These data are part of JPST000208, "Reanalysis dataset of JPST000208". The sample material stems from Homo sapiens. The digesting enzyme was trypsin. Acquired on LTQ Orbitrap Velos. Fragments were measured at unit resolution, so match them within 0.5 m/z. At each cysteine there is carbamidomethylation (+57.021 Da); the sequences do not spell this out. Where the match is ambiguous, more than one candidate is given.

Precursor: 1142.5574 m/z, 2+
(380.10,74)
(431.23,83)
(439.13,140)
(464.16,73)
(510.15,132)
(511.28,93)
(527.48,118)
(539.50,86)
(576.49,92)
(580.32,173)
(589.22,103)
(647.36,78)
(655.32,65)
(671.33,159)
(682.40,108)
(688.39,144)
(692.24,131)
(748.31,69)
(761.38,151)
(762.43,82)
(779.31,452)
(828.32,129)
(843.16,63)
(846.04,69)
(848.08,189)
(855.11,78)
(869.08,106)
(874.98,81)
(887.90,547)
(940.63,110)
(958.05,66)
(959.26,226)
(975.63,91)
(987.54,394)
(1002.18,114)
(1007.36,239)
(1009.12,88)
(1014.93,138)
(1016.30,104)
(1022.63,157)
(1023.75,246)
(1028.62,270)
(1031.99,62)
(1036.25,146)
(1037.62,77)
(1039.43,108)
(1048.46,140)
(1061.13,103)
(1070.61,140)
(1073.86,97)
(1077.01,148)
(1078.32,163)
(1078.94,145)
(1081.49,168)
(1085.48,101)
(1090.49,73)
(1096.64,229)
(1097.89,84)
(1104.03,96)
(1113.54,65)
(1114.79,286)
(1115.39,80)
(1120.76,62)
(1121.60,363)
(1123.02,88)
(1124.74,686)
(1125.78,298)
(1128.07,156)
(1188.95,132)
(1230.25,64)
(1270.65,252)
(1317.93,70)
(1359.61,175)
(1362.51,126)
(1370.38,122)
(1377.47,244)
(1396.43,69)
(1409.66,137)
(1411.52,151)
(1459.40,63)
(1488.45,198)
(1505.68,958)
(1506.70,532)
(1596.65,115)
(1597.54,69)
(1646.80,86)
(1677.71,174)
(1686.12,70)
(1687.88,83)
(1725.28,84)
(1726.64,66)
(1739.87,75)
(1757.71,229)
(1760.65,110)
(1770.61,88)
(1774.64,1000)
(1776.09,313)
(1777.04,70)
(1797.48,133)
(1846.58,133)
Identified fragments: 431.23 -> y_3 +QRK; 688.39 -> y_5 +QE; 1048.46 -> y_8 +CSL; 1505.68 -> y_13; 1677.71 -> y_15 +GD; 1774.64 -> y_16 +P; 887.90 -> y_16(2+); 1023.75 -> y_19(2+) +EAA; 1073.86 -> y_20(2+) +T; 439.13 -> b_4; 510.15 -> b_5 +A; 779.31 -> b_8 +PGD; 1036.25 -> b_11 +SGL; 1396.43 -> b_14 +ISC; 1596.65 -> b_16 +SL; 671.33 -> y_5-NH3; 1757.71 -> y_16-NH3; 589.22 -> b_6-H2O; 761.38 -> b_8-H2O; 762.43 -> b_8-H2O M+1; 1506.70 -> y_13 M+1; 1597.54 -> b_16 M+1
Proposed peptide: HTEAAPGDSGLISCSLQEQRK
Confidence in the match: almost certain, 99%
Alternative assignments: none close
Theoretical neutral mass: 2283.0914 Da | Precursor error: +3.9 ppm | Bond coverage: 11 of 20 | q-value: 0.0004 | Measured neutral mass: 2283.100 Da | Stretches of unproven order: E3-A4, G7-D8, S9-L11, I12-S13, S15-L16, Q17-E18, Q19-K21